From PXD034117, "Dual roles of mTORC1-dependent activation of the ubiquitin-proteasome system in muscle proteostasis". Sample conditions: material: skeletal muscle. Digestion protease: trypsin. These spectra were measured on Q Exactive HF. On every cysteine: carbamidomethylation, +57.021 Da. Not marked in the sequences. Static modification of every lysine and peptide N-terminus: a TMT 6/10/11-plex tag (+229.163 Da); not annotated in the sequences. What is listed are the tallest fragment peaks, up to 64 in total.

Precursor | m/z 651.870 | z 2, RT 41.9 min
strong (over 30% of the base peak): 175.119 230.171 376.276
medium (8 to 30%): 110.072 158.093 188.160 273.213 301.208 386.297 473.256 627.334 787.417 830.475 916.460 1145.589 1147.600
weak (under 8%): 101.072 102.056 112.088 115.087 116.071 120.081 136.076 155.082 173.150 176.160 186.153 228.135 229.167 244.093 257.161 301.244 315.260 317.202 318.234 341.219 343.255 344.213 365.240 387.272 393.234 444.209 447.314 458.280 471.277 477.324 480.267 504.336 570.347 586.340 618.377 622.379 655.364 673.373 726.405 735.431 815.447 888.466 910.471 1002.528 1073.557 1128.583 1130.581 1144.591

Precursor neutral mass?
Subtract 1.00728 from the m/z and multiply the result by 2: 1301.725 Da.

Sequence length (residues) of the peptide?
Number of residues: 10.

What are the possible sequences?
AGDLSNELVR (0.99)

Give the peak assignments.
102.056 -> immonium E; 112.088 -> immonium R-NH3; 158.093 -> y1-NH3; 175.119 -> y1; 230.171 -> tag ion; 257.161 -> y2-NH3; 273.213 -> a1; 301.208 -> b1; 387.272 -> y3; 444.209 -> int(LSNE); 473.256 -> b3; 586.340 -> b4; 655.364 -> b5-H2O; 673.373 -> b5; 787.417 -> b6; 830.475 -> y7; 888.466 -> a7; 916.460 -> b7; 1002.528 -> y9

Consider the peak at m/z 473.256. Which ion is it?
The ion b3 gives the peak at m/z 473.256; it corresponds to the first 3 residues (AGD), charge 1+.